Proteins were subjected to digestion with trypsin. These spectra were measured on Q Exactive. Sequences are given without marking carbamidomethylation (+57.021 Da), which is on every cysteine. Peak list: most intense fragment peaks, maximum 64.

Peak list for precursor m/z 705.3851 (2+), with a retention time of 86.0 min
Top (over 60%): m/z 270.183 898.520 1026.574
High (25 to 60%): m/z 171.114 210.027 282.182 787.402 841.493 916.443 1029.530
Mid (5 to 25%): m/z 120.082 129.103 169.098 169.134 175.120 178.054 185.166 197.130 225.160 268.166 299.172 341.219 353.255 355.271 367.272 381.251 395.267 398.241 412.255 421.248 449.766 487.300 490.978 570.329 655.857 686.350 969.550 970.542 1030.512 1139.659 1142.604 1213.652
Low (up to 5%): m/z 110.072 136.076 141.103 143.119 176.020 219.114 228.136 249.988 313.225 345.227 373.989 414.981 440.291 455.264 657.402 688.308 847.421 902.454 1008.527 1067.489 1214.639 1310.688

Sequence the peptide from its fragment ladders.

Precursor: m/z 705.3851; charge: 2+; neutral mass: 1408.756 Da.

y series from the C-terminal end, starting value H2O + H+ (19.018):
y1 175.120: +156.102 = R
y3 345.227: +170.107 = a gap that fits A + V, or G + L/I (order open)
y? 686.350: +341.123 = an unread stretch
y? 787.402: +101.052 = T
y? 916.443: +129.041 = E
y? 1029.530: +113.087 = L/I
y? 1142.604: +113.074 = L/I
y? 1213.652: +71.048 = A
y? 1310.688: +97.036 = P
What remains between the final y ion and the whole peptide (MH+)? 99.07 = V

The b ladder begins at 1.007 (a proton) and is read from the N-terminus:
b2 197.130: +196.123 = a gap that fits P + V (order open)
b3 268.166: +71.036 = A
b4 381.251: +113.085 = L/I

The steps fix VPALLET{341.123}{170.107}R, where a mass stands for residues that they leave open. Read L as L or I.

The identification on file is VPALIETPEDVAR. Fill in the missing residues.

Gap 341.123 -> PED (341.122)
Gap 170.107 -> VA (170.106)
The whole peptide comes to 1408.756 Da, against 1408.756 measured.

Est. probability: 99%
Ion assignments:
ion	m/z
y8+	916.44
y9+	1029.53
int(PAL)	282.18
y7+	787.40
y6+	686.35
y11+	1213.65
b3+	268.17
y10+	1142.60
b2+	197.13
b4+	381.25
y12++	655.86
y1+	175.12
a4+	353.26
int(PALI)	395.27
a2+	169.13
y12+	1310.69
y3+	345.23
Another precursor seems to contribute: VAVIGAGPSGLAQLR (2+), giving b2+ 171.11, b3+ 270.18, b5+ 440.29, y4+ 487.30, y8+ 841.49, y9+ 898.52, y10+ 969.55, y11+ 1026.57, y12+ 1139.66